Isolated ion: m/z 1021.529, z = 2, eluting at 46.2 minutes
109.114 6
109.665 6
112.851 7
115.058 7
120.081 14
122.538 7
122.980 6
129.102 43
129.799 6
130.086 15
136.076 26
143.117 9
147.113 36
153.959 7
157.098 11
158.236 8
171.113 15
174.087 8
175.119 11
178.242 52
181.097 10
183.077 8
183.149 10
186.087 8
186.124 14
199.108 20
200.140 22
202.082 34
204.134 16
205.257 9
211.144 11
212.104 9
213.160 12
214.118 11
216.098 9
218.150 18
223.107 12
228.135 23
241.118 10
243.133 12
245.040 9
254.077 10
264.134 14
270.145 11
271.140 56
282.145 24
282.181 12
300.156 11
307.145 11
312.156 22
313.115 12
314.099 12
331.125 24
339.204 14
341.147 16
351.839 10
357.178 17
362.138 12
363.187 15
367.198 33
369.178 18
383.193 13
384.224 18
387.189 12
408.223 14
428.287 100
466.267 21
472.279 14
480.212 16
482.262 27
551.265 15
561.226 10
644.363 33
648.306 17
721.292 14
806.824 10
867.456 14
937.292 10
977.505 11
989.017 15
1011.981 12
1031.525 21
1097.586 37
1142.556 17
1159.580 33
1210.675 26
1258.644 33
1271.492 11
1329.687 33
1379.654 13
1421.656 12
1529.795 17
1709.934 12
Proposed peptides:
- GVNLESLAVQNC[Carbamidomethyl]ISEPLAK	high
PTMs: carbamidomethylation on C12; Elemental formula: C87H148N24O30S; Calculated monoisotopic mass: 2041.0514 Da; Precursor neutral mass: 2041.043 Da
Peaks accounted for: 129.10 a2 | 130.09 y1-NH3 | 147.11 y1 | 157.10 b2 | 200.14 y2-H2O | 218.15 y2 | 271.14 b3 | 282.18 internal PLA | 357.18 internal NLE | 367.20 b4-NH3 | 384.22 b4 | 428.29 y4 | 644.36 y6 | 1031.53 y9 | 1142.56 y10-NH3 | 1159.58 y10 | 1258.64 y11 | 1329.69 y12 | 1529.80 y14

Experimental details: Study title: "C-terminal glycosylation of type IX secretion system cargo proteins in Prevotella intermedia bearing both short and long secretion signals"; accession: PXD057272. The sample was sourced from Prevotella intermedia ATCC 25611 = DSM 20706. Conditions of this sample: strain: ATCC 25611; medium: brain-heart infusion and tryptic soy broth with hemin, vitamin K and cysteine; time: 24 h growth. Cleaved with trypsin. Spectra from Orbitrap Fusion Lumos.